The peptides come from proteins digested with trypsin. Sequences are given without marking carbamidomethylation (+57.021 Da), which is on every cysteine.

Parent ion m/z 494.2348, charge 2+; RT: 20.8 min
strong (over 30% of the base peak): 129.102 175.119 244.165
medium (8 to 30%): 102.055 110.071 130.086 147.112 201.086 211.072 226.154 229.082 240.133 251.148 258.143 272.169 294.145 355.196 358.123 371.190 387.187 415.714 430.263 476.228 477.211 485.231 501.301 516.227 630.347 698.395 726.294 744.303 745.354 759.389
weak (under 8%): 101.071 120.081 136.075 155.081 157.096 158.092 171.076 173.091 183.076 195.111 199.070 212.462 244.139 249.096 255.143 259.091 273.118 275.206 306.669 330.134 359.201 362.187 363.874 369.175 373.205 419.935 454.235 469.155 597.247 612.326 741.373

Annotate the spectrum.
147.112 -> y1 +K; 244.165 -> y2 +P; 373.205 -> y3 +E; 501.301 -> y4 +K; 630.347 -> y5 +E; 759.389 -> y6 +E; 415.714 -> y7 2+ +A; 229.082 -> b2 +[Formyl]-EA; 358.123 -> b3 +E; 744.303 -> b6 +EKE; 129.102 -> y1-H2O; 130.086 -> y1-NH3; 226.154 -> y2-H2O; 355.196 -> y3-H2O; 612.326 -> y5-H2O; 306.669 -> y5-H2O 2+; 741.373 -> y6-H2O; 371.190 -> y6-H2O 2+; 211.072 -> b2-H2O; 469.155 -> b4-H2O; 597.247 -> b5-H2O; 726.294 -> b6-H2O; 201.086 -> a2; 330.134 -> a3; 485.231 -> parent-H2O 2+; 240.133 -> int EK-H2O; 258.143 -> int EK; 259.091 -> int EE; 369.175 -> int EEK-H2O; 387.187 -> int EEK; 516.227 -> int EEKE; 102.055 -> immonium E

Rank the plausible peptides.
[Formyl]-EAEEKEPK
Probability: 90%

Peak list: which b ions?
b2, b3 and b6.

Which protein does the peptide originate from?
Golgi apparatus protein 1 (Glg1, Q61543), residues 273 to 280.

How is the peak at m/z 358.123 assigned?
The ion b3 accounts for m/z 358.123: the first 3 residues (EAE), charge 1+.